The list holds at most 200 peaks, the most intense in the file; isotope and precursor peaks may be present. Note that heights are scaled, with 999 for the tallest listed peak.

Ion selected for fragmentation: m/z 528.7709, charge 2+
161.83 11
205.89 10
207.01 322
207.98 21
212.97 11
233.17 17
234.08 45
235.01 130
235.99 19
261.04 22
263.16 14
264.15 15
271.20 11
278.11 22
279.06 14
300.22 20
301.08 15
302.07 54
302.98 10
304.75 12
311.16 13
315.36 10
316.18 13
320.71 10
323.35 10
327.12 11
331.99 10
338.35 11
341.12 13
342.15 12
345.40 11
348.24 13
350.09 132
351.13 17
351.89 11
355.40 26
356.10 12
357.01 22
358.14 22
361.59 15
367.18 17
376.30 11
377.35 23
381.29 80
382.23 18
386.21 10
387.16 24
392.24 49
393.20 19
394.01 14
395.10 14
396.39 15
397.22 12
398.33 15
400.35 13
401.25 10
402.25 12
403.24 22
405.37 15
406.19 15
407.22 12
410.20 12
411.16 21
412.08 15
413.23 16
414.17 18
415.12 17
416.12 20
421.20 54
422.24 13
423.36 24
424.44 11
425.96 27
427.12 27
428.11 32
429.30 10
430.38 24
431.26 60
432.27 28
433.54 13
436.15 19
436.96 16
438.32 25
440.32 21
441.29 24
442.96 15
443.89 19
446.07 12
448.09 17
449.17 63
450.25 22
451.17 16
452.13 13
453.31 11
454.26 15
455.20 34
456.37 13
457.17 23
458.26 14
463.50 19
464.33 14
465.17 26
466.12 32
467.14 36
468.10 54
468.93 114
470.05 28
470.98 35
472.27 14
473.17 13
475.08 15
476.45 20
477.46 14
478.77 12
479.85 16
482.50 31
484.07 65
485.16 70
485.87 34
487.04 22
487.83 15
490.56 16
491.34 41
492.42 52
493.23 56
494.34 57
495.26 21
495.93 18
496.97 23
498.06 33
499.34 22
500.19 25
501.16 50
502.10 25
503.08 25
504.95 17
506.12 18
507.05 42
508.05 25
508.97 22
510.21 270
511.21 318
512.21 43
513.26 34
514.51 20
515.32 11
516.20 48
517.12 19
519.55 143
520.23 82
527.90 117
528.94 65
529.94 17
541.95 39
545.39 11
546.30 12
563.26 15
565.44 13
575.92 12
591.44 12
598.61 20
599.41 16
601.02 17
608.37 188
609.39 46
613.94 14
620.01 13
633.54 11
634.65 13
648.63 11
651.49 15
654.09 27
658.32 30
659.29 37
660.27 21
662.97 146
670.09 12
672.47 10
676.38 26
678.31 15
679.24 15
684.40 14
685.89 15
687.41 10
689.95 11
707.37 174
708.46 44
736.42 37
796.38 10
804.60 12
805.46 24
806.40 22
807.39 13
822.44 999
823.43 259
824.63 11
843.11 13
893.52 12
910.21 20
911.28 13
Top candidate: SFDVNLFSK (99%)
Modifications: none
Chemical formula: C49H73N11O15
Calculated monoisotopic mass: 1055.5288 Da
Precursor error: -1.4 ppm
Bonds covered: 6 of 8
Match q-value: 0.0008
Neutral mass: 1055.527 Da
Residues whose order the peaks leave open: S1-F2, S8-K9
Interpreted peaks: 234.08: y2 | 381.29: y3 | 494.34: y4 | 608.37: y5 | 707.37: y6 | 822.44: y7 | 235.01: b2 | 350.09: b3 | 449.17: b4 | 676.38: b6 | 823.43: b7 | 431.26: b4-H2O | 658.32: b6-H2O | 659.29: b6-NH3 | 207.01: a2 | 519.55: p-H2O++ | 351.13: b3 iso1 | 382.23: y3 iso1 | 450.25: b4 iso1 | 495.26: y4 iso1 | 609.39: y5 iso1 | 660.27: b6-NH3 iso1 | 708.46: y6 iso1 | 824.63: b7 iso1

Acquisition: Digestion was done with trypsin. Fragmentation was carried out by CID, with LTQ Orbitrap Velos as the instrument. MS2 resolution: low (0.5 m/z tolerance).